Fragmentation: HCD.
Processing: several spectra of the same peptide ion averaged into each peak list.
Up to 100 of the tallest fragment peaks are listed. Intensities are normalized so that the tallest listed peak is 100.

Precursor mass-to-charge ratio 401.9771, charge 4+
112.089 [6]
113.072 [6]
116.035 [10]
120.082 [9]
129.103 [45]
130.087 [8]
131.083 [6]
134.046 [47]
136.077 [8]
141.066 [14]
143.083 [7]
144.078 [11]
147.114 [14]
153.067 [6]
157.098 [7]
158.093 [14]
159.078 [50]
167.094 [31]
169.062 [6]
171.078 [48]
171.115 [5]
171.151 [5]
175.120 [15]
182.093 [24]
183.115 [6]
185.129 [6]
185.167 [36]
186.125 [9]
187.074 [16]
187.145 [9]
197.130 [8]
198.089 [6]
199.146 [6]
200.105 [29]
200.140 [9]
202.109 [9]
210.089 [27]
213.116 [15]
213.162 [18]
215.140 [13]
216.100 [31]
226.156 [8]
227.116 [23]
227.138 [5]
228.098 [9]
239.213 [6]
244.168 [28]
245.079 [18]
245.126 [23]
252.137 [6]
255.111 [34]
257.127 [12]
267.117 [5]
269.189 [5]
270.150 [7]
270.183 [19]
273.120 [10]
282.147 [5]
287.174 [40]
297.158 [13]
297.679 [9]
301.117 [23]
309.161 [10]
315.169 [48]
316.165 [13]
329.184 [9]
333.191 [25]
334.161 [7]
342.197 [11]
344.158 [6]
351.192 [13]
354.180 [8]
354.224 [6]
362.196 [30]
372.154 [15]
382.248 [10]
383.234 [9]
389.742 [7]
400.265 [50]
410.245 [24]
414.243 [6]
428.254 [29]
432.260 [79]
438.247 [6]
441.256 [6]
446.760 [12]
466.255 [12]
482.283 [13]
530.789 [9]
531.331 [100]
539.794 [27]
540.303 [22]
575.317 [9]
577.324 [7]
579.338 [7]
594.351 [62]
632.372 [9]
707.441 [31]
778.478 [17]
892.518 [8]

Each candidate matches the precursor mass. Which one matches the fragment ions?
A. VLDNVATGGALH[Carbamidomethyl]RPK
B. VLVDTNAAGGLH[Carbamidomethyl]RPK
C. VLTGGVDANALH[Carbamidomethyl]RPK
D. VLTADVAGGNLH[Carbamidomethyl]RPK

The answer is C, VLTGGVDANALH[Carbamidomethyl]RPK.

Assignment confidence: 0.99
Labelled peaks: {"y(1)": 147.114, "y(2)": 244.168, "y(3)": 400.265, "y(4)": 594.351, "y(4)++": 297.679, "y(5)": 707.441, "y(5)++": 354.224, "y(6)": 778.478, "y(6)++": 389.742, "y(7)": 892.518, "y(7)++": 446.760, "y(8)++": 482.283, "y(9)++": 539.794, "b(2)": 213.162, "b(5)": 428.254, "y(1)-H2O": 129.103, "y(1)-NH3": 130.087, "y(2)-H2O": 226.156, "y(2)-NH3": 227.138, "y(4)-NH3": 577.324, "y(7)-NH3++": 438.247, "y(9)-H2O++": 530.789, "b(5)-H2O": 410.245, "a(2)": 185.167, "internal TGG-H2O": 198.089, "internal TGG": 216.100, "internal ANA": 257.127, "internal DAN": 301.117, "internal TGGV": 315.169, "internal LTGG": 329.184, "internal DANA": 372.154, "imm R-NH3": 112.089, "y(9)++ isotope": 540.303}